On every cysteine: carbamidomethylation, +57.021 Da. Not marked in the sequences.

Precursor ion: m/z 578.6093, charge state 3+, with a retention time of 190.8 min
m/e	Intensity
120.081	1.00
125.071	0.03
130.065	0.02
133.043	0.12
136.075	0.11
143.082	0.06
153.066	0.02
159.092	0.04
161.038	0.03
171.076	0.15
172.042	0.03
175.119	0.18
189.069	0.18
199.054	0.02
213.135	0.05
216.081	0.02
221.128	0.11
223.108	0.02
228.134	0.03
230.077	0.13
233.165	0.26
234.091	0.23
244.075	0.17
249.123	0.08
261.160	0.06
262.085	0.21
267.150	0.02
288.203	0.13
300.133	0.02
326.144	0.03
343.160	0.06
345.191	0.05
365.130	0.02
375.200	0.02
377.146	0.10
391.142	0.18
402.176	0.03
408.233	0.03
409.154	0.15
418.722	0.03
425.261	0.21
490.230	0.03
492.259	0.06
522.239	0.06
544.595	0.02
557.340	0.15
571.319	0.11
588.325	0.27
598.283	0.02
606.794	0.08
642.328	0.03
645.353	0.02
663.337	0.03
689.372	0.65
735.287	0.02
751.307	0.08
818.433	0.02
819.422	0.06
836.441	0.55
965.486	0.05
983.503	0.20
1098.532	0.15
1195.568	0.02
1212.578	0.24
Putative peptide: CTFINDFFTYHIR (confidence 99%)
Mods: only the fixed ones | Error: +1.7 ppm | Protein: Protein-arginine deiminase type-4 (PADI4, Q9UM07) | Protein positions: 627-639
Labelled peaks: 120.08 is imm F; 133.04 is a1; 136.08 is imm Y; 175.12 is y1; 213.14 is y3^2+; 221.13 is int TF-CO; 228.13 is int IN; 230.08 is int ND; 233.17 is int FI-CO; 234.09 is a2; 244.08 is b2-H2O; 249.12 is int TF; 261.16 is int FI; 262.09 is b2; 288.20 is y2; 343.16 is int IND; 345.19 is y5^2+; 375.20 is int FIN; 377.15 is int NDF; 391.14 is b3-H2O; 402.18 is int TYH; 408.23 is y3-NH3; 409.15 is b3; 418.72 is y6^2+; 425.26 is y3; 490.23 is int FIND; 492.26 is y7^2+; 522.24 is b4; 588.33 is y4; 598.28 is y9-NH3^2+; 606.79 is y9^2+; 663.34 is y10^2+; 689.37 is y5; 751.31 is b6; 818.43 is y6-H2O; 819.42 is y6-NH3; 836.44 is y6; 983.50 is y7; 1098.53 is y8; 1212.58 is y9

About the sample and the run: This sample is of Homo sapiens origin. The sample: material: peripheral blood mononuclear cell nuclear extract; treatment: none (nuclear proteome); extract: nuclear extract, FASP digest; method: label-free, SAX fractionation; fraction: SAX pH 4. Spectra were acquired by HCD fragmentation.